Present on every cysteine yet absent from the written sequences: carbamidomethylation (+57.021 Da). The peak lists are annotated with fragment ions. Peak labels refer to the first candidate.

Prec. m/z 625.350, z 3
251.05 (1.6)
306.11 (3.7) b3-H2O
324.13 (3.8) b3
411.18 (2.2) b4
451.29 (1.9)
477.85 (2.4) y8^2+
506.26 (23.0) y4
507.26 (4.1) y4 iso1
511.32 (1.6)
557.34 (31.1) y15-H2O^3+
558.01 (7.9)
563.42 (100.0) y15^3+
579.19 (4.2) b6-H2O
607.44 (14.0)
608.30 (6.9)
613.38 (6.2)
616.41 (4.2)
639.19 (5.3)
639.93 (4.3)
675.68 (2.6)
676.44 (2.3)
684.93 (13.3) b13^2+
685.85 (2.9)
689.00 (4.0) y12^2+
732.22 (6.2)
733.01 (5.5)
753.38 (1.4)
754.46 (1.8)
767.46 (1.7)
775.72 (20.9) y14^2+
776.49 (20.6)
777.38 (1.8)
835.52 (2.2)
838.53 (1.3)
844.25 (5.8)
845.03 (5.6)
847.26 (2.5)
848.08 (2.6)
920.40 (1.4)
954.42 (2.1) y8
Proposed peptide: SVHSSVPLLNSK(+4.03)DPIDR(+6.02), 0.99
Modified residues: a SILAC label on K12 and a heavy SILAC label on R17
Calculated monoisotopic mass: 1873.0303 Da
Share of listed intensity explained: 64%
Cleavages seen: 6 of 16
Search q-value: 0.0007
Protein match: Acetyl-CoA carboxylase 1 (ACACA, Q13085)
Residues: 1905-1921
Organism: Homo sapiens
Neutral mass: 1873.028 Da
Order not fixed by the main ion series: S1-V2, V6-L9, N10-D13, P14-R17

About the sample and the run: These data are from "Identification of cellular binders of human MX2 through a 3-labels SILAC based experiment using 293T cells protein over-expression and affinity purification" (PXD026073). The sample analysed here came from Homo sapiens. SILAC-labelled 293T cells transfected with tagged constructs; streptavidin affinity purification; pooled samples on SDS-PAGE, in-gel trypsin digestion; nanoLC C18 reversed phase, Orbitrap Velos Pro, data-dependent Top20 CID. Digestion protease: trypsin. The measurements were made on LTQ Orbitrap Velos. Fragment m/z values are accurate only to about 0.5.